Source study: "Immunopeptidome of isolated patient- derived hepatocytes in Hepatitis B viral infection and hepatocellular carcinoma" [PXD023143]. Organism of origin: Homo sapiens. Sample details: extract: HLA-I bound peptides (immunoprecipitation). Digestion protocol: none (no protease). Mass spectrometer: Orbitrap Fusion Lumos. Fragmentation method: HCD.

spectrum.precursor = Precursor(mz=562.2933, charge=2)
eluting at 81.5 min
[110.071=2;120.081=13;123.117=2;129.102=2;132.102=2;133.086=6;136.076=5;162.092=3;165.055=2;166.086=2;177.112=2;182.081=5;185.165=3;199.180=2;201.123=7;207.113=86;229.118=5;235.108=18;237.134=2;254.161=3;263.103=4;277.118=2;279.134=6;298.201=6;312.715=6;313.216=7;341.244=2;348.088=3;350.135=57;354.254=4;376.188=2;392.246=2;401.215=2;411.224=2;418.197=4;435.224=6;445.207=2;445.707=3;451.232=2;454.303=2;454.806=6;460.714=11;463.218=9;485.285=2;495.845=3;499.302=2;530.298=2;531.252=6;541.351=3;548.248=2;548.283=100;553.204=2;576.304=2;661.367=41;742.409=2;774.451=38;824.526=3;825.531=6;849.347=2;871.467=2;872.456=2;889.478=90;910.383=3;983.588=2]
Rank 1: SFDLLPREF [confident, 99%]
Calculated monoisotopic mass: 1122.5710 Da | Precursor error: +1.0 ppm | Explained intensity: 78% | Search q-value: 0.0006 | Species: Homo sapiens | Residues whose order the peaks leave open: S1-F2, R7-E8
Annotated peaks: y1 166.086, y3 451.232, y4 548.283, y5 661.367, y6 774.451, y7 889.478, b2 235.108, b3 350.135, b4 463.218, b5 576.304, y2-H2O 277.118, y4-NH3 531.252, y7-H2O 871.467, y7-NH3 872.456, b4-H2O 445.207, a2 207.113, a4 435.224, internal DL-CO 201.123, internal DL 229.118, internal PR 254.161, internal FD 263.103, internal FDL 376.188, imm. F 120.081